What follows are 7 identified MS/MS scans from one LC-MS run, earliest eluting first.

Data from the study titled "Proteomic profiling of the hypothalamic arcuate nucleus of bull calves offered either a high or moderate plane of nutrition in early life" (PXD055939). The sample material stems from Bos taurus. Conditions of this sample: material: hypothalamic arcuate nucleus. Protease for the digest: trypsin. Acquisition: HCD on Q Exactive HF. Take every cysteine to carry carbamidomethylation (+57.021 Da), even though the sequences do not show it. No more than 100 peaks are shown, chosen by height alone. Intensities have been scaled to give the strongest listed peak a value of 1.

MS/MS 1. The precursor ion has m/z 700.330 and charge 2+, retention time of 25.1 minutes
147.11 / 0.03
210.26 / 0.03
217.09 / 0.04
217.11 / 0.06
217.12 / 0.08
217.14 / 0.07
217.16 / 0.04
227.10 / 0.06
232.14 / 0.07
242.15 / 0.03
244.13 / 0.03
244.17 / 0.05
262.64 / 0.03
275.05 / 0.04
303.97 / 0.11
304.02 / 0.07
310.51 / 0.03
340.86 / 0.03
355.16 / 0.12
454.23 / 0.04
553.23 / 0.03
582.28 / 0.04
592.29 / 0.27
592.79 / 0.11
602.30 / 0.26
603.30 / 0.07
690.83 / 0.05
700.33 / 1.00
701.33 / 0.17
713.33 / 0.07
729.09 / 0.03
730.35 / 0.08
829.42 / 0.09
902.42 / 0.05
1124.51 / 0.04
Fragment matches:
y1 147.11
internal-PE 227.10
y2 244.17
internal-PEQ 355.16
b5-H2O 553.23
y10(2+) 592.29
y10(2+) 13C 592.79
y5 602.30
y5 13C 603.30
p(2+) 700.33
y6-NH3 713.33
y6 730.35
y7 829.42
Peptide call: ESPEQVQPTCPK (prob. 99%)
Chemical formula: C58H94N16O22S
Calculated mass: 1398.6449 Da
Protein match: Tetraspanin-2 (TSPAN2, Q58CZ7)
Protein positions: 155-166
Stretches of unproven order: E1-S2, P3-Q5, P8-C10

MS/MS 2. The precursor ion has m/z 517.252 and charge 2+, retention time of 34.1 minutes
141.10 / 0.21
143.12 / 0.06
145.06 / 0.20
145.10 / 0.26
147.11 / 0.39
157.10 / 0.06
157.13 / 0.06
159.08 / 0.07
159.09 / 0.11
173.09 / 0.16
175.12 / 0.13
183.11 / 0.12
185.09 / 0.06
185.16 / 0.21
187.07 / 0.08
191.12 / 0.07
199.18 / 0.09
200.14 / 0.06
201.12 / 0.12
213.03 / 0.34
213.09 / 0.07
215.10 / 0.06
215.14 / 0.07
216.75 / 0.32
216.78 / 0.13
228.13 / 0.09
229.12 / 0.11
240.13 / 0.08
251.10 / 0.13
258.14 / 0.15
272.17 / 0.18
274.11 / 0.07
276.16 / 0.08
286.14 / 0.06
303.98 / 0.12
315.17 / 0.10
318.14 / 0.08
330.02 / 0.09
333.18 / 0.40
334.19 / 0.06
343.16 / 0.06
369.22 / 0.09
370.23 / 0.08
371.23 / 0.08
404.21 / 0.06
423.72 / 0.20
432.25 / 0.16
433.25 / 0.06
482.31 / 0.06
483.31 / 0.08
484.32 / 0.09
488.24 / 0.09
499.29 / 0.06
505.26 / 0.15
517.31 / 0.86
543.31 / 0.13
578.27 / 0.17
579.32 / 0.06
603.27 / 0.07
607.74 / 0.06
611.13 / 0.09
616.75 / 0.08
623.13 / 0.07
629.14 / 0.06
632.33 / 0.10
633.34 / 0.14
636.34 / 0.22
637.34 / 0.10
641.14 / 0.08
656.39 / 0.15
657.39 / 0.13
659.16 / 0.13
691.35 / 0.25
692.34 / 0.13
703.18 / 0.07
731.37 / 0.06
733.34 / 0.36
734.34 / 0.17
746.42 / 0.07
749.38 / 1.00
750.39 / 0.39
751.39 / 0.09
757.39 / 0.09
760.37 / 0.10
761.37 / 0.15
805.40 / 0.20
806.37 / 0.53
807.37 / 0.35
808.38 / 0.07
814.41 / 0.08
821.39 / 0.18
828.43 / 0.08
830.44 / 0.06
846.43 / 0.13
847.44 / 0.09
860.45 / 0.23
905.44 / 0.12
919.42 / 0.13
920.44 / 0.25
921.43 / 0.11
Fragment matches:
y1 147.11
imm W 159.09
a3 200.14
b3 228.13
y2-H2O 258.14
y2 276.16
a4 315.17
b4 343.16
y3 404.21
y4-NH3 488.24
y4 505.26
y5 691.35
y6 806.37
y6 13C 807.37
y6 13C2 808.38
y7 905.44
Peptide call: GAVDWTQEK (prob. 99%)
Chemical formula: C45H68N12O16
Calculated mass: 1032.4876 Da
Protein match: Glutaminyl-peptide cyclotransferase (QPCT, Q28120)
Protein positions: 32-40
Stretches of unproven order: G1-A2

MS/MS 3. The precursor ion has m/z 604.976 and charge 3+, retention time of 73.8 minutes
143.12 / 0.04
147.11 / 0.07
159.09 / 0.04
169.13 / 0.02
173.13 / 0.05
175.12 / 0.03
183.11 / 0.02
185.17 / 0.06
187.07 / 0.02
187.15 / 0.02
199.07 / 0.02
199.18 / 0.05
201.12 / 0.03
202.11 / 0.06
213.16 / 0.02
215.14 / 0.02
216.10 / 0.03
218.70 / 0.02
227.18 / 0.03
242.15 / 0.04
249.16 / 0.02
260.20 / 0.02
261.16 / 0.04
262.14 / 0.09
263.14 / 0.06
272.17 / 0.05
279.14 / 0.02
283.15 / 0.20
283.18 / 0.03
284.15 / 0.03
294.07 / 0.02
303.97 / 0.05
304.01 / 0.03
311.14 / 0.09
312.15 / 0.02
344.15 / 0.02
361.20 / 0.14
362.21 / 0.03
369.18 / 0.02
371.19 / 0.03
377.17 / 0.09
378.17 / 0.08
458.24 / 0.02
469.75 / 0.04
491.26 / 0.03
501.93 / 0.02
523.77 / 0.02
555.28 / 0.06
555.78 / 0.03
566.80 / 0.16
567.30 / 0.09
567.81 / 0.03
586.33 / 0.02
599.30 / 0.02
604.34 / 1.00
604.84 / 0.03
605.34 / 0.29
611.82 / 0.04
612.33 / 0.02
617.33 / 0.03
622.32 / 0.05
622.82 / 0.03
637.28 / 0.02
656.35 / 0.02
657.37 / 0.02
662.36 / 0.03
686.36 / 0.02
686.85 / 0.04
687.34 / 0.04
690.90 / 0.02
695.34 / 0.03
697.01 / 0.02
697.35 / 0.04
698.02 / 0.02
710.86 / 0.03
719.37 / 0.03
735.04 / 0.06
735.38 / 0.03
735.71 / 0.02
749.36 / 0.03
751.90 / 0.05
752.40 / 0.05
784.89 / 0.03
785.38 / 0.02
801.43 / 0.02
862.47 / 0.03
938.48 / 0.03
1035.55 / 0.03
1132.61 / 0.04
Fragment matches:
y1 147.11
imm W 159.09
y2 260.20
a2 283.15
a2 13C 284.15
b2 311.14
b2 13C 312.15
internal-IQE 371.19
y8(2+) 469.75
y10(2+) 566.80
y10(2+) 13C 567.30
y10(2+) 13C2 567.81
p-NH3(3+) 599.30
y11-H2O(2+) 622.32
y11-H2O(2+) 13C 622.82
y5 657.37
y12-H2O(2+) 686.36
y12-NH3(2+) 686.85
y12-NH3(2+) 13C 687.34
y12(2+) 695.34
y13(2+) 751.90
y13(2+) 13C 752.40
y7 801.43
y8 938.48
y9 1035.55
y10 1132.61
Peptide call: FYIQEPPHGSPNWLK (prob. 99%)
Chemical formula: C87H121N21O22
Calculated mass: 1811.8995 Da
Stretches of unproven order: F1-Y2, Q4-E5, G9-S10, P11-W13

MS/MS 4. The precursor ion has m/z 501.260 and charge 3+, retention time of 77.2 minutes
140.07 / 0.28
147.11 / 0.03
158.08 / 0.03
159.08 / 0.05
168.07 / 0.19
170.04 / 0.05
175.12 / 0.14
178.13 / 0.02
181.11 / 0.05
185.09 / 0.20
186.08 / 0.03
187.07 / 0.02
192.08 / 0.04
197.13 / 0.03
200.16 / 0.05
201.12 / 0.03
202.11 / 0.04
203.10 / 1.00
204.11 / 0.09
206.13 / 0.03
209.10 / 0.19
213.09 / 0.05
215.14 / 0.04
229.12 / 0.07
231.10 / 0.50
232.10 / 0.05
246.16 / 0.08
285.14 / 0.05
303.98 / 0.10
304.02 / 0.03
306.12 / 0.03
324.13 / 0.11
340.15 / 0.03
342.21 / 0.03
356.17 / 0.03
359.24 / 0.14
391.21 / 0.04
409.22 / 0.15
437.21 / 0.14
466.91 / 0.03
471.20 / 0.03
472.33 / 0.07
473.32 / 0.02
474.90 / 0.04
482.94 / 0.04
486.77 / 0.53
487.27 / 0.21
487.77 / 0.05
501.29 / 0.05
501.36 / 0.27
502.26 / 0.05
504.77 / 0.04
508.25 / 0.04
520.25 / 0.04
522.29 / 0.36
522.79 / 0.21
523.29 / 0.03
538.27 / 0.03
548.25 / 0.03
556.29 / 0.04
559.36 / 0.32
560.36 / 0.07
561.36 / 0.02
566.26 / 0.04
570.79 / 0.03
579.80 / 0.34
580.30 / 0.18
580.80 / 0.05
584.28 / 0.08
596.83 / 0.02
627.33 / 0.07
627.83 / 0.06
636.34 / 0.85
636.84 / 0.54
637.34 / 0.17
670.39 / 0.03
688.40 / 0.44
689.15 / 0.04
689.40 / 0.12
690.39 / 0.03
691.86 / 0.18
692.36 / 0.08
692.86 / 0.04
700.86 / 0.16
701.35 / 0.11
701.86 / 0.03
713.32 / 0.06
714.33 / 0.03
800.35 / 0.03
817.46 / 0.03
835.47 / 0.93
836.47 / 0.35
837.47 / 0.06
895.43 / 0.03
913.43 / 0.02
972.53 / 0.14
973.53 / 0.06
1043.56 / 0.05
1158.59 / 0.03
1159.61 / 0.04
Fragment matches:
internal-DA-CO 159.08
y1 175.12
internal-AH-CO 181.11
internal-DA 187.07
internal-SL 201.12
a2 203.10
a2 13C 204.11
internal-AH 209.10
b2-H2O 213.09
internal-LD 229.12
b2 231.10
b2 13C 232.10
y2 246.16
internal-HF 285.14
internal-DAH 324.13
y3-NH3 342.21
internal-AHF 356.17
y3 359.24
internal-LDAH 437.21
internal-DAHF 471.20
y4 472.33
y8(2+) 486.77
y8(2+) 13C 487.27
y8(2+) 13C2 487.77
y9(2+) 522.29
y9(2+) 13C 522.79
y9(2+) 13C2 523.29
y5 559.36
y5 13C 560.36
y5 13C2 561.36
y10-H2O(2+) 570.79
y10(2+) 579.80
y10(2+) 13C 580.30
y10(2+) 13C2 580.80
y11-H2O(2+) 627.33
y11-H2O(2+) 13C 627.83
y11(2+) 636.34
y11(2+) 13C 636.84
y11(2+) 13C2 637.34
y6-H2O 670.39
y6 688.40
y6 13C 689.40
y12-H2O(2+) 691.86
y12-H2O(2+) 13C 692.36
y12-H2O(2+) 13C2 692.86
y12(2+) 700.86
y7-H2O 817.46
y7 835.47
y7 13C 836.47
y7 13C2 837.47
y8 972.53
y8 13C 973.53
y9 1043.56
y10 1158.59
Peptide call: TELDAHFESLLAR (prob. 99%)
Chemical formula: C66H104N18O22
Calculated mass: 1500.7573 Da
Protein match: Endophilin-B2 (SH3GLB2, Q08DK5)
Protein positions: 33-45
Stretches of unproven order: none

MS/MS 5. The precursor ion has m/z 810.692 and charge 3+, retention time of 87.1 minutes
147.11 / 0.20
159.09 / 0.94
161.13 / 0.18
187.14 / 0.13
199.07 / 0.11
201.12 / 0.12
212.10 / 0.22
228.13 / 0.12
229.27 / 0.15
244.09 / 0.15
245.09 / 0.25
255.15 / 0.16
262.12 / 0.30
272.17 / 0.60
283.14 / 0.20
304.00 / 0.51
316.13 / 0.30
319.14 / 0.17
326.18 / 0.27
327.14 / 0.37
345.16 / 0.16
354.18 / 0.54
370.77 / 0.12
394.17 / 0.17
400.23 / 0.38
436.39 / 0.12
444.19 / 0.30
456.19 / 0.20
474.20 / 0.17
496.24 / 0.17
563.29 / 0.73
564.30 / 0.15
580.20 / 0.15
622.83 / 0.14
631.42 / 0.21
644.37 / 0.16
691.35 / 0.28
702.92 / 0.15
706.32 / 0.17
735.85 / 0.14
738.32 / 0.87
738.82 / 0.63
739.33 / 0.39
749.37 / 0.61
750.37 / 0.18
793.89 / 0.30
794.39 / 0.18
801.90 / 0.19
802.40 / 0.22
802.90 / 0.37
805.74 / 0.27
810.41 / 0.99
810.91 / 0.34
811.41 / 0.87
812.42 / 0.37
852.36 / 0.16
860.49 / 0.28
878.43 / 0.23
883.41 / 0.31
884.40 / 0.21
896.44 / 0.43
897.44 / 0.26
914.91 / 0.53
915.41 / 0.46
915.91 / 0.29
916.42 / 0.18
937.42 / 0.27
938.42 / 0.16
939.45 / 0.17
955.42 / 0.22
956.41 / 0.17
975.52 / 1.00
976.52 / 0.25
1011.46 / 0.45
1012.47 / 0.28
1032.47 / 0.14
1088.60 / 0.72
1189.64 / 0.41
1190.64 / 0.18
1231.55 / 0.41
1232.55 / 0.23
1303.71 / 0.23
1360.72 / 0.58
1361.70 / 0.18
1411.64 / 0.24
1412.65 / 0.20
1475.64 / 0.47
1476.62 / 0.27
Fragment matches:
imm W 159.09
internal-PGG 212.10
y2-NH3 255.15
y2 272.17
internal-QPG 283.14
internal-APM[+15.9949] 316.13
b3-H2O 327.14
b3 345.16
internal-PGGAA 354.18
y3 400.23
internal-WEQ 444.19
b4-H2O 456.19
b4 474.20
y4 563.29
y4 13C 564.30
internal-PM[+15.9949]GYD 580.20
y11-CH4SO(2+) 706.32
y11(2+) 738.32
y11(2+) 13C 738.82
y11(2+) 13C2 739.33
y5 749.37
y5 13C 750.37
y6 896.44
y6 13C 897.44
y16(2+) 914.91
y16(2+) 13C 915.41
y16(2+) 13C2 915.91
b10-H2O 937.42
b10-H2O 13C 938.42
b10 955.42
b10 13C 956.41
y7 1011.46
y7 13C 1012.47
y9 1231.55
y9 13C 1232.55
y11-CH4SO 1411.64
y11-CH4SO 13C 1412.65
y11 1475.64
Peptide call: GTWEQPGGAAPM[+15.9949]GYDFWYQPR (prob. 99%)
Chemical formula: C112H148N28O32S
Calculated mass: 2429.0535 Da
Protein match: Methanethiol oxidase (SELENBP1, Q2KJ32)
Protein positions: 175-195
Stretches of unproven order: G1-W3, P6-A10, P11-M12, G13-Y14, P20-R21

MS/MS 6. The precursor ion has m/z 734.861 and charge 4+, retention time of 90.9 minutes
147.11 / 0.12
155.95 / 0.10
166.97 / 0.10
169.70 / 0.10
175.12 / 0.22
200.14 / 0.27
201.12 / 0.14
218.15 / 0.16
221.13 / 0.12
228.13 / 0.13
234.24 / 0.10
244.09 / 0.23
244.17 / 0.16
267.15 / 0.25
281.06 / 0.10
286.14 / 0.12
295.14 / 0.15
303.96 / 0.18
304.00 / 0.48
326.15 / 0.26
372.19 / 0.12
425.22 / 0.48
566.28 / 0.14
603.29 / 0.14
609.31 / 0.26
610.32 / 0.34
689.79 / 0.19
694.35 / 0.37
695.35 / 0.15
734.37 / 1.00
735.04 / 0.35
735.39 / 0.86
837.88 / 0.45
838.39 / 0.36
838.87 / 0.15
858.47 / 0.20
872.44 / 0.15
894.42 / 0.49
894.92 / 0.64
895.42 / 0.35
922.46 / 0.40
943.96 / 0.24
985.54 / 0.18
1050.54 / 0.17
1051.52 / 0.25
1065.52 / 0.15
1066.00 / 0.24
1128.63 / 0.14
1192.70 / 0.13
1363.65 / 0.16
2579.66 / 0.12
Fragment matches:
y1 147.11
internal-VGE 286.14
b3 326.15
b4 425.22
b11-H2O(2+) 566.28
y6 694.35
y6 13C 695.35
b15(2+) 837.88
b15(2+) 13C 838.39
b16(2+) 894.42
b16(2+) 13C 894.92
b16(2+) 13C2 895.42
y8 922.46
b17(2+) 943.96
y18(2+) 1065.52
Peptide call: STHVPVGEDQVQHMELVQDLAQSFNK (prob. 90%)
Chemical formula: C126H198N36O43S
Calculated mass: 2935.4134 Da
Protein match: Tryptophan--tRNA ligase, mitochondrial (WARS2, Q3T099)
Protein positions: 173-198
Stretches of unproven order: S1-H3, P5-E8, D9-E15, D19-L20, A21-N25

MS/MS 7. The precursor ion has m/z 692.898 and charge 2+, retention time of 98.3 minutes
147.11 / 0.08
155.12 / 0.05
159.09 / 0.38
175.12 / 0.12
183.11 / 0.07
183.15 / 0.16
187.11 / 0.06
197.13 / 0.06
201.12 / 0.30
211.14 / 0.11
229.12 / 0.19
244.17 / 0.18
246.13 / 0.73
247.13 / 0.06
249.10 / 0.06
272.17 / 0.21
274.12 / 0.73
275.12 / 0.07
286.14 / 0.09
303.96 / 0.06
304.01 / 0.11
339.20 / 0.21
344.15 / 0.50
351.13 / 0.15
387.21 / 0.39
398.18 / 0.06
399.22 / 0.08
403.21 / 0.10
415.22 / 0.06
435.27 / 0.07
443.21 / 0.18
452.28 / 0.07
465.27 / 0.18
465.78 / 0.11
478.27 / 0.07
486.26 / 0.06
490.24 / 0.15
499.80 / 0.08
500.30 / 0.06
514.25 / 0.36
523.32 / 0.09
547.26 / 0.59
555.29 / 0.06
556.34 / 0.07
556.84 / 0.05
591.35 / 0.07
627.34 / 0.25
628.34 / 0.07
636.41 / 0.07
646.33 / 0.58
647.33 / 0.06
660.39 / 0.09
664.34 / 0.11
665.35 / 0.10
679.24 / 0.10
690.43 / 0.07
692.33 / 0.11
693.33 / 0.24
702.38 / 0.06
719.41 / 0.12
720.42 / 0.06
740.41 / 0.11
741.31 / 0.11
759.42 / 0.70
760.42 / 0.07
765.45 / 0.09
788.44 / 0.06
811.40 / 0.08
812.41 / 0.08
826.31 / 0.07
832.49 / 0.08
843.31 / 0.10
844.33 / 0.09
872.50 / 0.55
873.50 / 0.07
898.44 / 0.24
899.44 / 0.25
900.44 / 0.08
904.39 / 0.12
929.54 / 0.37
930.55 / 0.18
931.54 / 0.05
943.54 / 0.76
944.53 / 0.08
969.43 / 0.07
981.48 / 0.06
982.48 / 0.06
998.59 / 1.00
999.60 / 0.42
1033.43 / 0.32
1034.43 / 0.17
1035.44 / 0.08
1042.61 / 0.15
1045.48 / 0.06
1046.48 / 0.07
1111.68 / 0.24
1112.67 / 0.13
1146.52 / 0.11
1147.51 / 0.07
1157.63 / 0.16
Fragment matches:
y1 147.11
a2 246.13
a2 13C 247.13
b2 274.12
b2 13C 275.12
internal-PLQ 339.20
b3 387.21
internal-LPLQ 452.28
y9(2+) 499.80
y9(2+) 13C 500.30
internal-PLQLA 523.32
y10(2+) 556.34
y10(2+) 13C 556.84
internal-PLQLAL 636.41
y6 660.39
y7 788.44
y9 998.59
y9 13C 999.60
y10 1111.68
Peptide call: CLLPLQLALESK (prob. 99%)
Chemical formula: C62H109N15O18S
Calculated mass: 1383.7796 Da
Protein match: ARFGEF family member 3 (ARFGEF3, E1BPS4)
Protein positions: 49-60
Stretches of unproven order: C1-L2, P4-L5, L7-S11
Probable second peptide in the scan: QHEDGEFWM[+15.9949]SFNDFLR, charge 3, m/z 691.97; its peaks: y1 175.12, y3 435.27, y5 664.34, y7 898.44, y8 1045.48